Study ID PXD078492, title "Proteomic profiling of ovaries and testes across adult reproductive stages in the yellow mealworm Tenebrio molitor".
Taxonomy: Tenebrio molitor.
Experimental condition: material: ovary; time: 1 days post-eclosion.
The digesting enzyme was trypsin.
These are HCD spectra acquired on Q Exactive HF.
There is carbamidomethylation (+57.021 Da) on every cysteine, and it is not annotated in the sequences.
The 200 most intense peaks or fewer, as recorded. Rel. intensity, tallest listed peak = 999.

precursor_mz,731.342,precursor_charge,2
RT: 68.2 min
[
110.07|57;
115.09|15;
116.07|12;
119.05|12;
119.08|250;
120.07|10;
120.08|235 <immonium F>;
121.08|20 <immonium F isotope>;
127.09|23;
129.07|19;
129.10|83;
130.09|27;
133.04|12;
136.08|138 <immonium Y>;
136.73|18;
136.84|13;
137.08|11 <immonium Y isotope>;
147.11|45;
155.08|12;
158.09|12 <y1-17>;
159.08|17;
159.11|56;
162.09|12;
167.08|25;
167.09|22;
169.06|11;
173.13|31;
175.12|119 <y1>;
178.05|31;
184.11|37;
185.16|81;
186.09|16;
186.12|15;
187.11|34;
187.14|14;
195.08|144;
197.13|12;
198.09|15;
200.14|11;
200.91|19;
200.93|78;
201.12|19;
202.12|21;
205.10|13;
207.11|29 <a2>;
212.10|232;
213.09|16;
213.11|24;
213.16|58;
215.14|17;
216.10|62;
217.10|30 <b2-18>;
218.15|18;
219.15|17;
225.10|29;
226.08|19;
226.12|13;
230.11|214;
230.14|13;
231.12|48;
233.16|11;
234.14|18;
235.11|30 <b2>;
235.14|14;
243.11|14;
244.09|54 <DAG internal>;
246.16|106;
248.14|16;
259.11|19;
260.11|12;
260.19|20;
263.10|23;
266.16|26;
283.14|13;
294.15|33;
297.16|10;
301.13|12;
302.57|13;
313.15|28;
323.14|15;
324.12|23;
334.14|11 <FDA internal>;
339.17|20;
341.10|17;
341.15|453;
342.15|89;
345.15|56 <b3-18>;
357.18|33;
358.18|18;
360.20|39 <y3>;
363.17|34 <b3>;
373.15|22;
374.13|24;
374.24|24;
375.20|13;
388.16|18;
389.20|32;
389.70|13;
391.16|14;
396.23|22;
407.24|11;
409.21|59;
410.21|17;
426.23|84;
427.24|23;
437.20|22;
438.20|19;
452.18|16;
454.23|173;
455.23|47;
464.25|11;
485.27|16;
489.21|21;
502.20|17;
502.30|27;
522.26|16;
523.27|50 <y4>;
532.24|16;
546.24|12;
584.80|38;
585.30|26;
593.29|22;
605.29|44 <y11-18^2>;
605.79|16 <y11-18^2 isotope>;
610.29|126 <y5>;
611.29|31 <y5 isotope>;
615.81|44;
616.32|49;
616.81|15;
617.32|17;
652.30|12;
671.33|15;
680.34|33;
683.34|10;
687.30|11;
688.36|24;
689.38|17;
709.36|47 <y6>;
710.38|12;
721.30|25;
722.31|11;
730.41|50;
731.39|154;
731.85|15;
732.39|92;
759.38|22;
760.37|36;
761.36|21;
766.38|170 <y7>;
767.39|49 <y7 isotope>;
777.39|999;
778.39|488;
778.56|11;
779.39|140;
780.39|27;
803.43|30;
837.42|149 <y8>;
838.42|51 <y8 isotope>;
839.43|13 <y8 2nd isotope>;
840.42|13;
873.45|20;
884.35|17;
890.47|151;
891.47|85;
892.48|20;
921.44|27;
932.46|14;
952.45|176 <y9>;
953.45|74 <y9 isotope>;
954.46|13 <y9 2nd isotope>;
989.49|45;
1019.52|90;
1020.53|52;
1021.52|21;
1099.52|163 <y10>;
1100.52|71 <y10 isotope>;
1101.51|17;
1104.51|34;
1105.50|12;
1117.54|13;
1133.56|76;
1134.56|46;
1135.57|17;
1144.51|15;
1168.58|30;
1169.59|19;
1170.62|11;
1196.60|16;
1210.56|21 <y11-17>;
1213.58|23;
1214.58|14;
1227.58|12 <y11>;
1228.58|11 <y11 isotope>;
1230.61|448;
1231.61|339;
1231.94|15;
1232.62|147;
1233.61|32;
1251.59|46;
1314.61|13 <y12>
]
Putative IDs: {"FSQFDAGVSYGQR": "99%"}
Molecular formula: C65H92N18O21 | Calculated monoisotopic mass: 1460.6684 Da | Intensity explained: 20% | Cleavages seen: 11 of 12 | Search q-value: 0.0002